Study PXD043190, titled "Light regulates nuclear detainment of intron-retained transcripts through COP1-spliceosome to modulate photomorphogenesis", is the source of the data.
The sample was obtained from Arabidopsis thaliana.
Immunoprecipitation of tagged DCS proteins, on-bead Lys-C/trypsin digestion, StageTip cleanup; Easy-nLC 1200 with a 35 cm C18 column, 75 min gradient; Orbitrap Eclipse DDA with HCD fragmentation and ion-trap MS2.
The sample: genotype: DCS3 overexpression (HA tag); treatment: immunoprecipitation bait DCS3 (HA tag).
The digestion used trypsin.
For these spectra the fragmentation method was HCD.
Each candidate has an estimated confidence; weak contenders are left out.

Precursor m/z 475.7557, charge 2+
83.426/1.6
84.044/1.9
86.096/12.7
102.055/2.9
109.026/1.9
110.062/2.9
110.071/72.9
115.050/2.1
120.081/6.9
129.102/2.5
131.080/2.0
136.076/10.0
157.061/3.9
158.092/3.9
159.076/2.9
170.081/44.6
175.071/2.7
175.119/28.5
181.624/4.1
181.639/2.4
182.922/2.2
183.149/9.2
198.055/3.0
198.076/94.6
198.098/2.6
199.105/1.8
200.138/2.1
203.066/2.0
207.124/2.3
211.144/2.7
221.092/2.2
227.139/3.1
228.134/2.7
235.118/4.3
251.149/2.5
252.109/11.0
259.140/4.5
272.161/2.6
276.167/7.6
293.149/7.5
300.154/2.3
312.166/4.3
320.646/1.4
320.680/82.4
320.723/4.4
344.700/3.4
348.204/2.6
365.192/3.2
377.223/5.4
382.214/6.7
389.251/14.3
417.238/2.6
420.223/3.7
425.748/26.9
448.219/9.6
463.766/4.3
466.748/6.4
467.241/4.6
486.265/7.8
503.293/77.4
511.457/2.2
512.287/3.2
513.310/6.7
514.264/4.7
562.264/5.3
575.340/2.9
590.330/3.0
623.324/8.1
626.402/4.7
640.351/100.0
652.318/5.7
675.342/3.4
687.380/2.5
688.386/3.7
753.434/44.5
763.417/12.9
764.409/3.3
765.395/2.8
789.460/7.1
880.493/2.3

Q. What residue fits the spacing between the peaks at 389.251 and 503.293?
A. The separation is 114.042, consistent with asparagine (N) at residue mass 114.043.

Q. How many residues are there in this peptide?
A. It has 8 residues.

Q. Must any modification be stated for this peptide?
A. No, none.

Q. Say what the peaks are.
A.
y1 175.119
y2 276.167
y3 389.251
y4 503.293
y6 765.395
b4 448.219
b5 562.264
b6 675.342
y1-NH3 158.092
y2-NH3 259.140
y4-NH3 486.265
a4 420.223
p-H2O²⁺ 466.748
p-NH3²⁺ 467.241
imm(L/I) 86.096
imm(F) 120.081

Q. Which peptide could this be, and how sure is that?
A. {"GKFDNITR": 0.95}